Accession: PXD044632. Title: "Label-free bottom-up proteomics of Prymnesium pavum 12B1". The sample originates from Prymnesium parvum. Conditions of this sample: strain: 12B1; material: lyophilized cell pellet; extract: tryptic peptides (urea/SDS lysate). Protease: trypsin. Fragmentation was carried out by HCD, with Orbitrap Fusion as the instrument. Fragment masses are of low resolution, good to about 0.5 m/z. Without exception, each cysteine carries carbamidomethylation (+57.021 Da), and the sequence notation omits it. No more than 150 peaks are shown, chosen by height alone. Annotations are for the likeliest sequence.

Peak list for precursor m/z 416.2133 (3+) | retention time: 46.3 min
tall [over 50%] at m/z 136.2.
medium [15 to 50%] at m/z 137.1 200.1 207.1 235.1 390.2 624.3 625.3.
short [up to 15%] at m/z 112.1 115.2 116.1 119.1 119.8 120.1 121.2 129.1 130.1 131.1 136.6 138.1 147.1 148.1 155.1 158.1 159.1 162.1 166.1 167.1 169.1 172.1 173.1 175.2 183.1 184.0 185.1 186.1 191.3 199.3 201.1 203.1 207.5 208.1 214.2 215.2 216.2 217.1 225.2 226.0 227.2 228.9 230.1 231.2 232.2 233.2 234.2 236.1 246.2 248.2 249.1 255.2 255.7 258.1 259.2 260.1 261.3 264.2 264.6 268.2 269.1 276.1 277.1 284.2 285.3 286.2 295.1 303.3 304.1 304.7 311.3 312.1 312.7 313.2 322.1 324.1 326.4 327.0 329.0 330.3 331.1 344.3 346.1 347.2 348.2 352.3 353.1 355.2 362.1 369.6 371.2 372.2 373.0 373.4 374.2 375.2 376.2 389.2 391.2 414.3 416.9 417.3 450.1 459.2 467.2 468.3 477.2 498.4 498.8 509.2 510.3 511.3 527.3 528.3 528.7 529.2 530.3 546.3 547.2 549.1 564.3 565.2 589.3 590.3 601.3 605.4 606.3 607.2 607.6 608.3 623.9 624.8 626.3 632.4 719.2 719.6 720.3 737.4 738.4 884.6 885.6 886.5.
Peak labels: 120.1 is imm(F), 136.2 is imm(Y), 175.2 is y1, 207.1 is a2, 235.1 is b2, 264.2 is y5^2, 372.2 is y4-H2O, 390.2 is y4, 527.3 is y5, 624.3 is y6, 737.4 is y7
Assignment: YAQFIPHSAGR (confidence 99%)
Molecular formula: C57H83N17O15
Intensity explained: 39%
Cleavages seen: 6 of 10
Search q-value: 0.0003
Species: Prymnesium parvum
Residues the ladder does not order: Y1-A2, Q3-F4, S8-G10